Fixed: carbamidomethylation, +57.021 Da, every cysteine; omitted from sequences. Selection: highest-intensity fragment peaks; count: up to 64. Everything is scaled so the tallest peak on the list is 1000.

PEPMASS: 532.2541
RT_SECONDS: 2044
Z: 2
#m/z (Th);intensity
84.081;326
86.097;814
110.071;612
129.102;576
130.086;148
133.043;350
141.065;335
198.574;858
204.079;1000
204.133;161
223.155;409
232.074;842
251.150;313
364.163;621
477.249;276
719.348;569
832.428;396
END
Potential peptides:
  CAIGNALCGK, high
PTMs: only the fixed ones
Calculated monoisotopic mass: 1062.4950 Da
Intensity explained: 71%
Cleavages seen: 5 of 9
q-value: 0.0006
Neutral mass: 1062.494 Da
Residues whose order the peaks leave open: C1-A2, G4-A6, G9-K10
Annotation: 84.081 is imm(K-NH3); 86.097 is imm(L/I); 129.102 is y1-H2O; 130.086 is y1-NH3; 133.043 is a1; 204.079 is a2; 204.133 is y2; 232.074 is b2; 364.163 is y3; 477.249 is y4; 719.348 is y7; 832.428 is y8

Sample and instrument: The sample derives from Bos taurus. Experimental condition: strain: TBL20 (BL20 infected with Theileria annulata Hissar); material: extracellular vesicles from culture supernatant; treatment: Theileria annulata infection; time: 12 hours conditioning; medium: RPMI with 20% EV-depleted fetal calf serum; extract: ultracentrifugation EV pellet, tryptic digest. Proteins were proteolysed with trypsin. Spectra from Q Exactive.